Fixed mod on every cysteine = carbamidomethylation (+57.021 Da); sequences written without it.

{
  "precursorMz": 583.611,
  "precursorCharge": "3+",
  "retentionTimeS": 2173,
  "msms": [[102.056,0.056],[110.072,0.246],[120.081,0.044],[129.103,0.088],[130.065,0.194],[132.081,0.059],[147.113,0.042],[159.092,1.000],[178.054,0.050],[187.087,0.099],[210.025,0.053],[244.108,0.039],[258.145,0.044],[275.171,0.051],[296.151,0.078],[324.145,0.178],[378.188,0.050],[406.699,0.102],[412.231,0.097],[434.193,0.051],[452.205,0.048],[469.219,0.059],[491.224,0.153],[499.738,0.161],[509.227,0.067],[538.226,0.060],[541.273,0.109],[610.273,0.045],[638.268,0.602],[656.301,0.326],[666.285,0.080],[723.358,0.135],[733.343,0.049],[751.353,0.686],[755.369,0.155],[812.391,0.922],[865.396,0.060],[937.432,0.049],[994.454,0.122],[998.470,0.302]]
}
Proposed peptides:
1. HWQGEIWGVDEHQK (almost certain, 99%)
Molecular formula: C79H109N23O23
Calculated mass: 1747.8067 Da
Explained intensity: 87%
Bonds covered: 12 of 13
Protein match: Zinc finger protein 569 (ZNF569, Q5MCW4)
Residues: 77-90
Species: Homo sapiens
Neutral mass: 1747.811 Da
Stretches of unproven order: H1-W2
Peak identities: 102.056 [immonium E], 110.072 [immonium H], 129.103 [y1-H2O], 147.113 [y1], 159.092 [immonium W], 244.108 [int WG], 258.145 [y2-NH3], 275.171 [y2], 296.151 [a2], 324.145 [b2], 378.188 [y6(2+)], 406.699 [y7(2+)], 412.231 [y3], 434.193 [b3-H2O], 452.205 [b3], 469.219 [b7(2+)], 499.738 [y8(2+)], 509.227 [b4], 541.273 [y4], 610.273 [a5], 638.268 [b5], 656.301 [y5], 723.358 [a6], 733.343 [b6-H2O], 751.353 [b6], 755.369 [y6], 812.391 [y7], 937.432 [b7], 994.454 [b8], 998.470 [y8]

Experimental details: Sample source (organism): Homo sapiens. Recorded for this sample: strain: U2OS; material: cells; method: Q Exactive HF; fraction: F2. The proteins had been digested by trypsin. Precursors were fragmented using HCD.